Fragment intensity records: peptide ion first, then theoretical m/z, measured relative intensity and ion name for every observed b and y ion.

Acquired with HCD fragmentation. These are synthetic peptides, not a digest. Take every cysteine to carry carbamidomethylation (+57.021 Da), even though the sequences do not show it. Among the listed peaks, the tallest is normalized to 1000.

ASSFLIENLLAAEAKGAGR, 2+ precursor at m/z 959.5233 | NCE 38
159.076; 63 <b2>
175.119; 97 <y1>
232.140; 59 <y2>
246.108; 69 <b3>
303.178; 56 <y3>
360.199; 240 <y4>
393.177; 109 <b4>
472.270; 24 <y10 2+>
488.294; 73 <y5>
506.261; 191 <b5>
559.331; 407 <y6>
619.345; 40 <b6>
650.354; 16 <y13 2+>
688.374; 175 <y7>
748.388; 17 <b7>
759.411; 428 <y8>
830.448; 803 <y9>
862.430; 21 <b8>
943.532; 831 <y10>
975.515; 35 <b9>
1056.616; 308 <y11>
1170.659; 637 <y12>
1299.702; 1000 <y13>
1412.786; 600 <y14>
1525.870; 176 <y15>
1672.938; 16 <y16>

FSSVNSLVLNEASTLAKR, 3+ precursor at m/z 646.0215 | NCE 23
175.119; 22 <y1>
235.108; 393 <b2>
244.171; 9 <y4 2+>
322.140; 37 <b3>
373.730; 16 <y7 2+>
374.251; 18 <y3>
421.208; 44 <b4>
438.251; 10 <y8 2+>
495.272; 41 <y9 2+>
535.251; 31 <b5>
551.814; 123 <y10 2+>
601.349; 208 <y11 2+>
657.891; 159 <y12 2+>
675.415; 38 <y6>
701.407; 216 <y13 2+>
758.428; 682 <y14 2+>
807.962; 214 <y15 2+>
834.436; 28 <b8>
851.478; 1000 <y16 2+>
894.994; 360 <y17 2+>
989.537; 27 <y9>
1102.621; 27 <y10>
1201.690; 15 <y11>

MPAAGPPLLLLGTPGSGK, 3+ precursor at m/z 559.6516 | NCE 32
147.113; 60 <y1>
204.134; 29 <y2>
223.124; 18 <y5 2+>
229.101; 12 <b2>
291.166; 46 <y3>
300.138; 48 <b3>
348.188; 41 <y4>
371.175; 28 <b4>
428.196; 170 <b5>
445.241; 383 <y5>
525.249; 232 <b6>
546.288; 31 <y6>
603.310; 216 <y7>
622.302; 22 <b7>
716.394; 141 <y8>
735.386; 1000 <b8>
829.478; 65 <y9>
848.470; 862 <b9>
942.562; 13 <y10>
961.554; 268 <b10>

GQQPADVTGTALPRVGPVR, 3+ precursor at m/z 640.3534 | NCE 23
175.119; 2 <y1>
186.087; 127 <b2>
314.146; 147 <b3>
390.746; 7 <y7 2+>
411.199; 3 <b4>
447.288; 6 <y8 2+>
482.236; 5 <b5>
533.330; 2 <y10 2+>
561.841; 31 <y11 2+>
597.263; 2 <b6>
612.365; 80 <y12 2+>
661.899; 40 <y13 2+>
696.331; 5 <b7>
719.412; 33 <y14 2+>
754.931; 28 <y15 2+>
774.910; 2 <b16 2+>
797.379; 2 <b8>
803.457; 1000 <y16 2+>
867.487; 173 <y17 2+>

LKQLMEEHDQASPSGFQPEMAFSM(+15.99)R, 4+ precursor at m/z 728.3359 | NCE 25
175.119; 21 <y1>
205.097; 48 <y3 2+>
242.186; 35 <b2>
370.245; 24 <b3>
379.670; 25 <y6 2+>
409.186; 127 <y3>
492.717; 1000 <y8 2+>
556.255; 243 <y4>
556.747; 35 <y9 2+>
600.286; 53 <b16 3+>
626.803; 12 <b10 2+>
627.292; 258 <y5>
642.972; 31 <b17 3+>
662.322; 69 <b11 2+>
675.323; 30 <b18 3+>
705.838; 240 <b12 2+>
754.364; 16 <b13 2+>
758.332; 245 <y6>
797.880; 136 <b14 2+>
826.391; 953 <b15 2+>
887.375; 77 <y7>
899.925; 419 <b16 2+>
963.954; 580 <b17 2+>
984.428; 904 <y8>
1077.002; 49 <b19 2+>
1112.486; 18 <y9>
1410.668; 51 <b12>

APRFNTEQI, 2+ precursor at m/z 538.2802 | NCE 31
132.102; 145 <y1>
169.097; 13 <b2>
260.160; 116 <y2>
293.658; 12 <b5 2+>
325.198; 53 <b3>
344.182; 48 <b6 2+>
408.704; 93 <b7 2+>
472.267; 24 <b4>
472.733; 61 <b8 2+>
502.762; 11 <y8 2+>
586.310; 203 <b5>
687.357; 331 <b6>
816.400; 1000 <b7>
907.463; 14 <y7>
944.458; 315 <b8>

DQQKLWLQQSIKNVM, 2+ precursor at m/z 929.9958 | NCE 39
150.058; 43 <y1>
244.093; 1000 <b2>
249.127; 51 <y2>
363.170; 37 <y3>
372.151; 455 <b3>
456.751; 21 <b7 2+>
491.265; 324 <y4>
500.246; 113 <b4>
520.780; 25 <b8 2+>
604.349; 28 <y5>
613.330; 540 <b5>
628.325; 23 <b10 2+>
691.381; 36 <y6>
799.410; 154 <b6>
805.936; 17 <b13 2+>
819.439; 16 <y7>
912.494; 110 <b7>
947.498; 17 <y8>
1040.552; 34 <b8>
1060.582; 21 <y9>

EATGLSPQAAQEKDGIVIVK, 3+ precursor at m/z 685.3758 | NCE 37
147.113; 833 <y1>
201.087; 698 <b2>
246.181; 1000 <y2>
302.135; 63 <b3>
359.156; 65 <b4>
359.265; 469 <y3>
458.334; 271 <y4>
472.240; 53 <b5>
600.353; 172 <y11 2+>
628.439; 325 <y6>
635.872; 247 <y12 2+>
699.901; 180 <y13 2+>
743.466; 212 <y7>
748.428; 979 <y14 2+>
791.944; 577 <y15 2+>
848.486; 70 <y16 2+>
871.561; 229 <y8>
876.996; 42 <y17 2+>
1000.604; 228 <y9>
1128.662; 230 <y10>
1199.699; 332 <y11>
1270.737; 339 <y12>
1398.795; 47 <y13>
1495.848; 134 <y14>

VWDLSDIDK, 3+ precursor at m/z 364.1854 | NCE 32
147.113; 865 <y1>
262.140; 1000 <y2>
286.155; 230 <b2>
375.224; 675 <y3>
401.182; 185 <b3>
490.251; 144 <y4>
577.283; 191 <y5>
805.394; 125 <y7>

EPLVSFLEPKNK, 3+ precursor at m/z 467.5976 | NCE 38
147.113; 44 <y1>
227.103; 8 <b2>
243.655; 49 <y4 2+>
261.156; 393 <y2>
364.719; 31 <y6 2+>
389.251; 115 <y3>
438.253; 52 <y7 2+>
481.769; 72 <y8 2+>
486.303; 1000 <y4>
615.346; 159 <y5>
728.430; 268 <y6>
875.499; 63 <y7>
962.531; 155 <y8>
1061.599; 10 <y9>